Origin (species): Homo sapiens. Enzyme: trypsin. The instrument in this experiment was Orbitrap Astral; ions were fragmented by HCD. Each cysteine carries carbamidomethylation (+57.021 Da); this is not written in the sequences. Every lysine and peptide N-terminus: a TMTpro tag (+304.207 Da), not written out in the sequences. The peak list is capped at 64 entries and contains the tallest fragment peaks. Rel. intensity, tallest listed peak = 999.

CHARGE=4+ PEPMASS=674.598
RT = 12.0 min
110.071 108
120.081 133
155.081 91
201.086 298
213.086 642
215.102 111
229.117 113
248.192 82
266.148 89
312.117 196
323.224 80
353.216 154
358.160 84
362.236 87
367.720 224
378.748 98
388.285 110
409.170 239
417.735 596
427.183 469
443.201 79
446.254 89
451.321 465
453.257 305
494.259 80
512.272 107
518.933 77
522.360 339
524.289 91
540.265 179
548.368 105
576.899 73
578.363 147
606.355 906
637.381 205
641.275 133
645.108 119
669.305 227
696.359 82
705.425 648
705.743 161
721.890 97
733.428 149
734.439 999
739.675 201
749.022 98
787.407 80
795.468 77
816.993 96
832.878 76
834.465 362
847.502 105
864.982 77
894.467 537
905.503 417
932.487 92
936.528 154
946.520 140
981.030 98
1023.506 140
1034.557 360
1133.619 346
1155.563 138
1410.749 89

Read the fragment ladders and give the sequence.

Precursor at m/z 674.598 and 4+, hence neutral mass 2694.363 Da.

y ladder, read from the C-terminal end, beginning with water plus a proton (19.018):
y1 451.321: +432.303 = K(+304.21)
y2 522.360: +71.039 = A
y3 637.381: +115.021 = D
y4 734.439: +97.058 = P
y5 894.467: +160.028 = C(+57.02)
y6 1023.506: +129.039 = E
Taking the last y ion from MH+ leaves 1671.86 = a gap (residues unknown)

b ladder, starting at 1.007 for a proton, read from the N-terminus:
b1 362.236: +361.229 = G with the terminal +304.21
b3 606.355: +244.119 = a gap consistent with F + P, or L/I + M
b4 705.425: +99.070 = V
b5 834.465: +129.040 = E
b6 905.503: +71.038 = A
b7 1034.557: +129.054 = E
b8 1133.619: +99.062 = V

The complement of y 1023.506 lies 539.25 from b 1133.619: a gap (residues unknown)

That gives G[244.119 Da]VEAEV[539.25 Da]ECPDAK; these steps do not settle the rest.

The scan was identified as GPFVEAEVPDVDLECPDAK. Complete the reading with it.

PF weighs 244.121, for the gap of 244.119.
PDVDL weighs 539.259, for the gap of 539.25.
The whole peptide comes to 2694.371 Da, against 2694.363 measured.

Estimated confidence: 0.99
Peak identities:
* 120.081 = immonium F
* 201.086 = internal-EA
* 213.086 = internal-PD
* 215.102 = internal-DV
* 229.117 = internal-VE
* 358.160 = internal-DLE
* 362.236 = b1
* 367.720 = y4(2+)
* 427.183 = internal-PDVD
* 451.321 = y1
* 522.360 = y2
* 540.265 = internal-PDVDL
* 578.363 = a3
* 606.355 = b3
* 637.381 = y3
* 669.305 = internal-PDVDLE
* 705.425 = b4
* 734.439 = y4
* 834.465 = b5
* 894.467 = y5
* 905.503 = b6
* 1023.506 = y6
* 1034.557 = b7
* 1133.619 = b8